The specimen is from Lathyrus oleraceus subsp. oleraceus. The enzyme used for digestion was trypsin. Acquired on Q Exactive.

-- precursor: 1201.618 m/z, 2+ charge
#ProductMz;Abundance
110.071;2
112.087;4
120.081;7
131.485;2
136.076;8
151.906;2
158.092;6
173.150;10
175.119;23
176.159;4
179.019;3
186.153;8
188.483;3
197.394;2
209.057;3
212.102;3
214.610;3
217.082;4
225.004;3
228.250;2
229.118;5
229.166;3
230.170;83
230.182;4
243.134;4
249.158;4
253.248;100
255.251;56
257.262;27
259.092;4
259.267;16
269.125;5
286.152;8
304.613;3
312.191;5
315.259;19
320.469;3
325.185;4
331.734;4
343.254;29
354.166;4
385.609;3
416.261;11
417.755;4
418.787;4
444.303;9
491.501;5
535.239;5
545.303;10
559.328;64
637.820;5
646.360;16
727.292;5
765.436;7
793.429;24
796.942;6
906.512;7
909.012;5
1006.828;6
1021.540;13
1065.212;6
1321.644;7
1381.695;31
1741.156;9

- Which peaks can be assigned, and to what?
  [(112.087, "immonium R-NH3"), (120.081, "immonium F"), (136.076, "immonium Y"), (158.092, "y1-NH3"), (175.119, "y1"), (230.170, "tag ion"), (286.152, "y2-NH3"), (315.259, "a1"), (343.254, "b1"), (416.261, "y3"), (444.303, "b2"), (535.239, "int. YLEE"), (545.303, "y4"), (559.328, "b3"), (646.360, "b4"), (765.436, "a5"), (793.429, "b5"), (906.512, "b6"), (1021.540, "b7"), (1381.695, "y12")]

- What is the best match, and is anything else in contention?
  [+229.1629]-LTDSFLDGTSSVYLEELQR
Confidence: 99%

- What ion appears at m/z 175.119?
  Ion: y1. m/z: 175.119. Corresponds to the last residue (R), charge 1+.

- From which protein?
  2-oxoglutarate dehydrogenase, mitochondrial (KIW84_035600, A0A9D4Y1Z3, Pisum sativum), residues 64 to 82.

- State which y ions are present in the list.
  y1, y3, y4 and y12.

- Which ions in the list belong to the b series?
  b1, b2, b3, b4, b5, b6 and b7.